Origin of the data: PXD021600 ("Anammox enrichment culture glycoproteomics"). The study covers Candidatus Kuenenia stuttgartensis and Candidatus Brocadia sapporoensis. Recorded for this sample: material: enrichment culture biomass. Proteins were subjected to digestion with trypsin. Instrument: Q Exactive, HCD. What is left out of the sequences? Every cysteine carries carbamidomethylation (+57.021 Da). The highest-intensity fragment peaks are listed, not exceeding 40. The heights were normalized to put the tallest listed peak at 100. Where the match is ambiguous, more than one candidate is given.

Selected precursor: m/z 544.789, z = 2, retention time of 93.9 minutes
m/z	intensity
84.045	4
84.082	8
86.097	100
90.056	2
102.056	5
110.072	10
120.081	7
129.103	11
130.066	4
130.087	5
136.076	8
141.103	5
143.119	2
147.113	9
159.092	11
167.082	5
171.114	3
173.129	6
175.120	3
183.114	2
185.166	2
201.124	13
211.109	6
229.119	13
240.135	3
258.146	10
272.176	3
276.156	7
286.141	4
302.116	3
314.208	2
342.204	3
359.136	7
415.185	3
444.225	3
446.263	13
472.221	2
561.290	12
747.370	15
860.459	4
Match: (fo)-TVLWDGLEK - moderate, 75%; alternatively T(fo)VLWDGLEK - very low, 5%; alternatively another sequence or form - very low, 20%
The peaks do not settle the modification site.
From protein: Putative PQQ biosynthesis protein C (pqqC, Q1PYI1); Position in protein: 224-232; Taxon: Kuenenia stuttgartiensis; Observed mass: 1087.563 Da
Peak annotations, taking the likeliest candidate: [(84.045, "imm E-H2O"), (84.082, "imm K-NH3"), (86.097, "imm L/I"), (102.056, "a_1"), (129.103, "y_1-H2O"), (130.087, "y_1-NH3"), (143.119, "internal GL-CO"), (147.113, "y_1"), (159.092, "imm W"), (171.114, "internal GL"), (201.124, "a_2"), (211.109, "b_2-H2O"), (229.119, "b_2"), (258.146, "y_2-H2O"), (276.156, "y_2"), (286.141, "internal DGL"), (302.116, "internal WD"), (314.208, "a_3"), (342.204, "b_3"), (359.136, "internal WDG"), (415.185, "internal DGLE"), (446.263, "y_4"), (472.221, "internal LWDG"), (561.290, "y_5"), (747.370, "y_6"), (860.459, "y_7")]